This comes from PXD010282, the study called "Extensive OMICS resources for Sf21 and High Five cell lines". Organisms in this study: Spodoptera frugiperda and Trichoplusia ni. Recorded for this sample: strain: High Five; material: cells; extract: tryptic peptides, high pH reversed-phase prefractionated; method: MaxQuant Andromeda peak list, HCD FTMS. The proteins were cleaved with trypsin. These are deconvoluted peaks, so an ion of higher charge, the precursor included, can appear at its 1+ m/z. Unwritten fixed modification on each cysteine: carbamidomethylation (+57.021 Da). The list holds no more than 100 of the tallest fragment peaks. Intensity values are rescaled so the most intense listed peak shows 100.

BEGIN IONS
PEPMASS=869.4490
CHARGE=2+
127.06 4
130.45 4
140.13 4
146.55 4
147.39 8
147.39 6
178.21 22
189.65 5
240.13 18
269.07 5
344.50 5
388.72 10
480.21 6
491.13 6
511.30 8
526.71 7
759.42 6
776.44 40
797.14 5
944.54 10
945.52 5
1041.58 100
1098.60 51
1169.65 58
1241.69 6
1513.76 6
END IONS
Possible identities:
1) EAEPAAAGPPAPPAPPAAR | 0.90
Mods: none
Chemical formula: C77H120N22O24
Theoretical neutral mass: 1736.8846 Da
Mass error: -0.7 ppm
Share of listed intensity explained: 73%
Backbone bonds with an ion: 6 of 18
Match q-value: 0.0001
Precursor neutral mass: 1736.883 Da
Assignments:
1041.58,y11+
1169.65,y13+
1098.60,y12+
776.44,y8+
240.13,int. PAA
944.54,y10+
511.30,y5+
759.42,y8-NH3+
480.21,b5-H2O+